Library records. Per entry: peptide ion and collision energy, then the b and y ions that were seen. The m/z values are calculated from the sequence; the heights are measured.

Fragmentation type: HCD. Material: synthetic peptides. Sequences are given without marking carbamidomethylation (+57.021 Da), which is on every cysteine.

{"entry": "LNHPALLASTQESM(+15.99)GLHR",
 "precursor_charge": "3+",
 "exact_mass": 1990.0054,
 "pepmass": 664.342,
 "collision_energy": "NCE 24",
 "mz": [175.1190,228.1343,312.1779,365.1932,487.2296,537.7535,616.7880,638.3383,716.3508,765.3907,813.9171,830.4883,845.3934,882.4465,908.9542,973.4520],
 "i": [7,4,10,46,5,5,6,4,8,5,100,6,14,13,7,9],
 "assignment": ["y1","b2","y2","b3","y8²⁺","y9²⁺","y11²⁺","b12²⁺","y6","y14²⁺","y15²⁺","b8","y7","y16²⁺","b17²⁺","y8"]}

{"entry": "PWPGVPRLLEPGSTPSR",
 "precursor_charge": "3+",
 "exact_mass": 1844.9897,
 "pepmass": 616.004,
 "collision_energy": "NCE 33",
 "mz": [175.1190,284.1393,351.1825,359.2037,460.2514,604.3049,634.3348,655.3647,701.3577,704.8990,733.4097,781.9361,830.4003,874.9758,1056.5684],
 "i": [4,15,1,1,1,1,8,4,8,1,5,100,1,2,1],
 "assignment": ["y1","b2","y7²⁺","y3","y4","y6","b6","y12²⁺","y7","y13²⁺","y14²⁺","y15²⁺","y8","y16²⁺","y10"]}

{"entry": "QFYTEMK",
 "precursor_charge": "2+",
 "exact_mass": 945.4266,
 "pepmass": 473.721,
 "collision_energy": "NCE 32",
 "mz": [147.1128,276.1343,278.1533,336.1571,407.1959,508.2436,671.3069,800.3284,818.3753],
 "i": [52,3,100,9,24,83,81,2,12],
 "assignment": ["y1","b2","y2","y5²⁺","y3","y4","y5","b6","y6"]}